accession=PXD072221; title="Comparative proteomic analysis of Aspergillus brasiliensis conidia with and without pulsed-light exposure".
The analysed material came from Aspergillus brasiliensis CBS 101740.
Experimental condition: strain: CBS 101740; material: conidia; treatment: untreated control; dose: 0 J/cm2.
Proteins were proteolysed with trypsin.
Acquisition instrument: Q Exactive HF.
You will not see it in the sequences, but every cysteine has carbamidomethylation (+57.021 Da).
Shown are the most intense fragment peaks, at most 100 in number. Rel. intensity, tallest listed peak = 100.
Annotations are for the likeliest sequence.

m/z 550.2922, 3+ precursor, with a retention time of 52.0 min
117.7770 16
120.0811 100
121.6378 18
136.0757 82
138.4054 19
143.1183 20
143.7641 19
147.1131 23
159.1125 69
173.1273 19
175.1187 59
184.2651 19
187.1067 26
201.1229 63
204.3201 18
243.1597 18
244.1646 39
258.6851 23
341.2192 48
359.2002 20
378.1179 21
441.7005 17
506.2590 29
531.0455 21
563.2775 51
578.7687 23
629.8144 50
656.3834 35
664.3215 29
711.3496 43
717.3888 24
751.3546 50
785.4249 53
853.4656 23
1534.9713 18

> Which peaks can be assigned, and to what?
| m/z | ion |
|---|---|
| 175.12 | y1 |
| 506.26 | y4 |
| 563.28 | y5 |
| 664.32 | y6 |
| 751.35 | y7 |
| 201.12 | b2 |
| 656.38 | b5 |
| 785.42 | b6 |
| 359.20 | y3-H2O |
| 173.13 | a2 |

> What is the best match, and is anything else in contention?
SLRLWELSTGETTR (almost certain, 99%)

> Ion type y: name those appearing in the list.
y1, y4, y5, y6 and y7.